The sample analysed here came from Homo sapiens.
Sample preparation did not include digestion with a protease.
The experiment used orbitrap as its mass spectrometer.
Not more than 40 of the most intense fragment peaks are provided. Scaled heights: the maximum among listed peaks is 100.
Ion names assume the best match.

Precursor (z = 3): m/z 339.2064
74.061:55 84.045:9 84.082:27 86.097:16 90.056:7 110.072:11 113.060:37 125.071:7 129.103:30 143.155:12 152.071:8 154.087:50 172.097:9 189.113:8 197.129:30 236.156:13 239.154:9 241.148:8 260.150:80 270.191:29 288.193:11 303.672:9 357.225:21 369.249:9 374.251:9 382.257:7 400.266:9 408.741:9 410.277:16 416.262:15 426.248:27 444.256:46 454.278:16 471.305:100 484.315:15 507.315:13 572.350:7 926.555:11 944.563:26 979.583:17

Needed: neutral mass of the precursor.
1014.597 Da, obtained as 3 × (m/z − 1.00728).

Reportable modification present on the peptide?
No.

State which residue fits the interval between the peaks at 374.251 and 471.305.
They sit 97.054 apart, and that matches proline (P) (residue mass 97.053).

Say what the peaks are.
471.31: y4, 74.06: immonium T, 444.26: b4, 270.19: b2, 84.08: immonium K-NH3, 426.25: b4-H2O, 357.23: b3, 86.10: immonium L/I, 454.28: y4-NH3, 416.26: a4, 236.16: y4²⁺, 926.56: b8, 374.25: y3, 572.35: y5, 382.26: internal PRK, 90.06: y1

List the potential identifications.
RLSSTPRKA [0.99]

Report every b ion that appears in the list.
b2, b3, b4 and b8.